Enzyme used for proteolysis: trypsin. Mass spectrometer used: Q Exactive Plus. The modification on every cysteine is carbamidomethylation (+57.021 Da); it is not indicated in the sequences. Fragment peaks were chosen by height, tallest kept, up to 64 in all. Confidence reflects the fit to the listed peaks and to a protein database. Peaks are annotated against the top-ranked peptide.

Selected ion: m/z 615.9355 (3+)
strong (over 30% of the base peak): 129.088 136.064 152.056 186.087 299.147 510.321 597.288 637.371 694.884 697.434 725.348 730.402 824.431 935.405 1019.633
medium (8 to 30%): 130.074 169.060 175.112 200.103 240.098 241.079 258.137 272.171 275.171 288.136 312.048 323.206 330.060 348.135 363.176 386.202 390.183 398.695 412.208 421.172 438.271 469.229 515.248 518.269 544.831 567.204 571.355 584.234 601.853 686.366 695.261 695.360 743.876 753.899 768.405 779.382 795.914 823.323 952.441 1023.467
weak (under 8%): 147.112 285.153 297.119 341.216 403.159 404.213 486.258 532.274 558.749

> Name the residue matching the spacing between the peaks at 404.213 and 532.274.
Gap of 128.061 observed, consistent with residue mass 128.059 for glutamine (Q).

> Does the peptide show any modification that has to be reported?
Yes. Mods: phosphorylation on S2.

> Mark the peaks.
[(147.112, "y1"), (275.171, "y2"), (299.147, "b5-H3PO4(2+)"), (348.135, "b5(2+)"), (363.176, "b6-H3PO4(2+)"), (386.202, "y3-H2O"), (398.695, "b7-H3PO4(2+)"), (403.159, "b6-H2O(2+)"), (404.213, "y3"), (412.208, "b3-H3PO4"), (421.172, "int. QEY"), (469.229, "b4-H3PO4"), (515.248, "y4-NH3"), (532.274, "y4"), (567.204, "b4"), (597.288, "b5-H3PO4"), (695.261, "b5"), (725.348, "b6-H3PO4"), (823.323, "b6"), (935.405, "y7-NH3"), (952.441, "y7"), (1023.467, "y8")]

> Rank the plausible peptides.
RS(+79.97)WGQQAQEYQEQK (99%)

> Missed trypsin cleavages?
Yes: after R1 (1 in all).

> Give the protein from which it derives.
F-actin-uncapping protein LRRC16A (CARMIL1, Q5VZK9), residues 1330 to 1343.

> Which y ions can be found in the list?
y1, y2, y3, y4, y7 and y8.